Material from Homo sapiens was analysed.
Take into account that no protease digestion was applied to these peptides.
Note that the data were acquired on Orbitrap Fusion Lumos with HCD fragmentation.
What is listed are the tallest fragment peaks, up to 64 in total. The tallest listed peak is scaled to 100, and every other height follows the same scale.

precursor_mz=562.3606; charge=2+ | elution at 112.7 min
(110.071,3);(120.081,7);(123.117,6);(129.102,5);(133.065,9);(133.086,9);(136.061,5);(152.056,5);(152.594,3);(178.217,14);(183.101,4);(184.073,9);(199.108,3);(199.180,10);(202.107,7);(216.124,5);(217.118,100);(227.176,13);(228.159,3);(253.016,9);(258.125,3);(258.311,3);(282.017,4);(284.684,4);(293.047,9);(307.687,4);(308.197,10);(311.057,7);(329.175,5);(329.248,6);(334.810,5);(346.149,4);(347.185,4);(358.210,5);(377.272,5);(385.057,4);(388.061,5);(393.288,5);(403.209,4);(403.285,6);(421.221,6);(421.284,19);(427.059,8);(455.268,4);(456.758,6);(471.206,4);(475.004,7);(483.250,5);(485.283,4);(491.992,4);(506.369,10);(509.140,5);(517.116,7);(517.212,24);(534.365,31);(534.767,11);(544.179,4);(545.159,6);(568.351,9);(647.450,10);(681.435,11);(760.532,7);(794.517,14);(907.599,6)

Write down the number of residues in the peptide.
Length: 10 residues.

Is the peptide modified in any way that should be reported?
No, there is none to report.

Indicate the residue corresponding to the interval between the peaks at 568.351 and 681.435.
Between the peaks lies a gap of 113.084, matching leucine or isoleucine (L/I), for which the residue mass is 113.084.

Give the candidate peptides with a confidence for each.
ILFPPLLIPT - near certain, 99%

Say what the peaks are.
217.118 = y2, 534.365 = PPLLI internal, 421.284 = PPLL internal, 794.517 = b7, 227.176 = b2, 681.435 = b6, 199.180 = a2, 308.197 = PPL internal, 568.351 = b5, 120.081 = Imm-F, 907.599 = b8, 358.210 = LFP internal, 455.268 = LFPP internal, 199.108 = y2-H2O

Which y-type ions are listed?
y2.